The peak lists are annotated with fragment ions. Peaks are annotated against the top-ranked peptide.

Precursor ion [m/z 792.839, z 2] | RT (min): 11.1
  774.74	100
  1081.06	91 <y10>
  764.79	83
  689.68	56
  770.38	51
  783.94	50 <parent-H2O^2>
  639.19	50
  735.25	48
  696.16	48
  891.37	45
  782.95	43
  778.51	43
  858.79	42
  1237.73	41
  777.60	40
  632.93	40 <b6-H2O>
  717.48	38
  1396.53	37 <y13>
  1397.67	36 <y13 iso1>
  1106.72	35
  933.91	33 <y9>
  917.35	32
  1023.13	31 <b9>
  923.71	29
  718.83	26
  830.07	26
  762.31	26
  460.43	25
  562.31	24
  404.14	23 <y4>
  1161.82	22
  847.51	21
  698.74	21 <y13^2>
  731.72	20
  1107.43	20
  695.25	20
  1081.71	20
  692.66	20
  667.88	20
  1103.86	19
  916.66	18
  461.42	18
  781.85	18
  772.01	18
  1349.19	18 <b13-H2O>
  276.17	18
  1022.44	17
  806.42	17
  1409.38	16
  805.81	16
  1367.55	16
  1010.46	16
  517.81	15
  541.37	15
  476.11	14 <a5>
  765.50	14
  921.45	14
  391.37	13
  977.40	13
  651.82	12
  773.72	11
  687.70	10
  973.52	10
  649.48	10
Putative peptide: TSSDIM[Oxidation]QEDTGGEKA (confidence 99%)
Mods: oxidation on M6; Elemental formula: C61H101N17O30S; Explained intensity: 21%; Cleavages seen: 5 of 14; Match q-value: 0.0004; Protein: RpiR family transcriptional regulator (C8U37_11278, A0A2T5IJ20); Residues: 283-297; Taxon: Trichococcus patagoniensis; Stretches of unproven order: T1-S2, S3-I5, Q7-D9, T10-G11, G12-A15

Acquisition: Sample: Trichococcus patagoniensis. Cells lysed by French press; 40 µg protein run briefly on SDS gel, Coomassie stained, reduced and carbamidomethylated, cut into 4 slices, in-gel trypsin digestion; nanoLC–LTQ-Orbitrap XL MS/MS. The sample: strain: DSM 18806T; material: cells; treatment: growth at 30 °C; extract: French press lysate, in-gel tryptic digest; fraction: gel slice c. The proteins underwent trypsin digestion. Fragmentation type: CID. Expect fragment mass errors of up to 0.5 m/z.